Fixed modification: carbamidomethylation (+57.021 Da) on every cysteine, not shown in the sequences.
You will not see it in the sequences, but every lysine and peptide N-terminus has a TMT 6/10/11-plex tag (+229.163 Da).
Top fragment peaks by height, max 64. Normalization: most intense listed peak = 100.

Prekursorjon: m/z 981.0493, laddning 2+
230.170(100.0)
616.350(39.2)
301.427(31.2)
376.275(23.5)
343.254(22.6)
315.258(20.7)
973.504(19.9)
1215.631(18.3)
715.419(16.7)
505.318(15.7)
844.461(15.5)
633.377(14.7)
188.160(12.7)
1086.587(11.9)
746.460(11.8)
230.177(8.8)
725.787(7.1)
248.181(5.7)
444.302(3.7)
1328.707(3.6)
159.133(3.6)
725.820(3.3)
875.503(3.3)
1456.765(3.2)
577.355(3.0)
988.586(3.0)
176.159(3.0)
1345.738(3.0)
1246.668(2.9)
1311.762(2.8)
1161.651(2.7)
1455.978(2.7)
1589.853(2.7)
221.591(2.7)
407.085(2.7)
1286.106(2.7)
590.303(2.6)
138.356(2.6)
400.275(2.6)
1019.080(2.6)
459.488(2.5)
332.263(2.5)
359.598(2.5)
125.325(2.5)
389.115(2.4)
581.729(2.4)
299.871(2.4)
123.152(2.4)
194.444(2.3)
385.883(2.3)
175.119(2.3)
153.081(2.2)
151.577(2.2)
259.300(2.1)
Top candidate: LTGDVEELEIQEK (99%)
Mods: only the fixed ones
Formula: C80[13C]8H147N17[15N]2O30
Calculated mass: 1960.0770 Da
Error: +3.6 ppm
Share of listed intensity explained: 71%
Bond coverage: 11 of 12
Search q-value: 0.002
Protein: Cleavage and polyadenylation specificity factor subunit 3 (Cpsf3, Q9QXK7)
Protein positions: 533-545
Organism: Mus musculus
Observed mass: 1960.084 Da
Identified fragments:
230.170(100.0) "tag ion"
616.350(39.2) "b4"
301.427(31.2) "?"
376.275(23.5) "y1"
343.254(22.6) "b1"
315.258(20.7) "a1"
973.504(19.9) "b7"
1215.631(18.3) "b9"
715.419(16.7) "b5"
505.318(15.7) "y2"
844.461(15.5) "b6"
633.377(14.7) "y3"
188.160(12.7) "?"
1086.587(11.9) "b8"
746.460(11.8) "y4"
230.177(8.8) "?"
725.787(7.1) "?"
248.181(5.7) "?"
444.302(3.7) "b2"
1328.707(3.6) "b10"
159.133(3.6) "?"
725.820(3.3) "?"
875.503(3.3) "y5"
1456.765(3.2) "b11"
577.355(3.0) "?"
988.586(3.0) "y6"
176.159(3.0) "?"
1345.738(3.0) "y9"
1246.668(2.9) "y8"
1311.762(2.8) "?"
1161.651(2.7) "?"
1455.978(2.7) "?"
1589.853(2.7) "?"
221.591(2.7) "?"
407.085(2.7) "?"
1286.106(2.7) "?"
590.303(2.6) "?"
138.356(2.6) "?"
400.275(2.6) "?"
1019.080(2.6) "?"
459.488(2.5) "?"
332.263(2.5) "?"
359.598(2.5) "?"
125.325(2.5) "?"
389.115(2.4) "?"
581.729(2.4) "?"
299.871(2.4) "?"
123.152(2.4) "?"
194.444(2.3) "?"
385.883(2.3) "?"
175.119(2.3) "?"
153.081(2.2) "?"
151.577(2.2) "?"
259.300(2.1) "?"

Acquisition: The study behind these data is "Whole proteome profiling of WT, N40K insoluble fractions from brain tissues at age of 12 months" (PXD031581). The sample was taken from Mus musculus. Sample details: run type: fraction series; material: hippocampus; time: 12 months of age; extract: RIPA-insoluble fraction (8 M urea, 2% SDS); tmt mix: wild type and N40K transgenic; fraction: 29. The sample was digested using trypsin. Data were collected with HCD fragmentation on Q Exactive HF.